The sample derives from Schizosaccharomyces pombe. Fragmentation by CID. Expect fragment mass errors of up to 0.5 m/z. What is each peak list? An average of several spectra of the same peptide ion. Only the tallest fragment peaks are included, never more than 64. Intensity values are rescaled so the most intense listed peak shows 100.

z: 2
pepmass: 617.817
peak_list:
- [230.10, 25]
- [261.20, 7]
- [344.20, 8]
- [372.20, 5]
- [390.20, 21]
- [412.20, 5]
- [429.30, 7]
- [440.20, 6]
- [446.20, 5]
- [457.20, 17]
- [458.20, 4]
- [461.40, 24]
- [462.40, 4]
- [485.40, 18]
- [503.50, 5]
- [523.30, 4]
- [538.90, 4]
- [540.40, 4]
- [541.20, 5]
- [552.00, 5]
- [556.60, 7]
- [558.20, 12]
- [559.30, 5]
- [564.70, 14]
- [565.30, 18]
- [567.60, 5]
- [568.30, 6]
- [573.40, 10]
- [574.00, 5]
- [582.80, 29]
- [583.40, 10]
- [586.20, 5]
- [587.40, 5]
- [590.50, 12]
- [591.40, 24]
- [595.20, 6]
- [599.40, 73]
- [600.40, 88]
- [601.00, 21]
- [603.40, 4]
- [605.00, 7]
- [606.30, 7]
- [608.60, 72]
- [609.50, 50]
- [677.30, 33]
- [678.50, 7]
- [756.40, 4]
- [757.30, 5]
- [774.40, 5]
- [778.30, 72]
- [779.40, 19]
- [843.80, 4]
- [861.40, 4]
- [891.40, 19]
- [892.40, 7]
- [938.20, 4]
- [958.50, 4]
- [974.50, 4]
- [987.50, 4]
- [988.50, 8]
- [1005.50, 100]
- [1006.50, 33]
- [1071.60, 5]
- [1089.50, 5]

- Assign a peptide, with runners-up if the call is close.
  TQNLTSESLNK
Posterior probability: 0.99

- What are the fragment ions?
  b2 230.10; y2 261.20; b3 344.20; y7²⁺ 390.20; a4 429.30; b4-NH3 440.20; y8²⁺ 446.20; b4 457.20; b4 13C 458.20; y4 461.40; y4 13C 462.40; b5-NH3 541.20; b5 558.20; b5 13C 559.30; y5-NH3 573.40; y5 590.50; precursor-H2O²⁺ 608.60; y6 677.30; b7-H2O 756.40; b7-NH3 757.30; b7 774.40; y7 778.30; y7 13C 779.40; b8 861.40; y8 891.40; y8 13C 892.40; b9 974.50; y9-H2O 987.50; y9-NH3 988.50; y9 1005.50; y9 13C 1006.50; b10-NH3 1071.60

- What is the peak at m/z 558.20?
  Peak m/z 558.20 -> b5: the first 5 residues (TQNLT), charge 1+.

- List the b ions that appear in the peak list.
  b2, b3, b4, b5, b7, b8 and b9.